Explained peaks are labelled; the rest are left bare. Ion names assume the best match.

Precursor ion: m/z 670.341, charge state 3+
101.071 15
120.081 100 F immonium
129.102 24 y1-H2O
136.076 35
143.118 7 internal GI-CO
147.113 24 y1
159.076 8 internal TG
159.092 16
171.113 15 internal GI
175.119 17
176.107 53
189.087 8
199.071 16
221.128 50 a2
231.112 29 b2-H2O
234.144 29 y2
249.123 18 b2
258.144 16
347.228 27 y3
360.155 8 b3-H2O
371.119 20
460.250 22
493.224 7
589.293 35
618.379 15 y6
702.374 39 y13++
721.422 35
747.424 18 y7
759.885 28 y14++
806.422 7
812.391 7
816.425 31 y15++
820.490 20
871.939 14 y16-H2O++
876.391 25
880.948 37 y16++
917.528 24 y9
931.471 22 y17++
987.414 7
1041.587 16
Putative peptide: FTELDNEDKGIETGILSK [99%]
PTMs: none
Explained intensity: 60%
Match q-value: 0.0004
Precursor neutral mass: 2008.001 Da
Residues the ladder does not order: N6-K9, G10-I11, T13-I15

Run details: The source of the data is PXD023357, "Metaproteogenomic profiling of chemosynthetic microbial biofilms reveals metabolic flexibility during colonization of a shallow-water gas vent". Sample details: organism: microbial mat metagenome (Epsilon- and Gammaproteobacteria); material: filamentous microbial biofilm; setting: shallow-water marine gas vent, about 3 m depth; extract: total protein, Laemmli buffer and urea, in-gel trypsin digest; method: label-free nanoLC-MS/MS, C18, Q Exactive HF, data-dependent acquisition. enzyme=trypsin.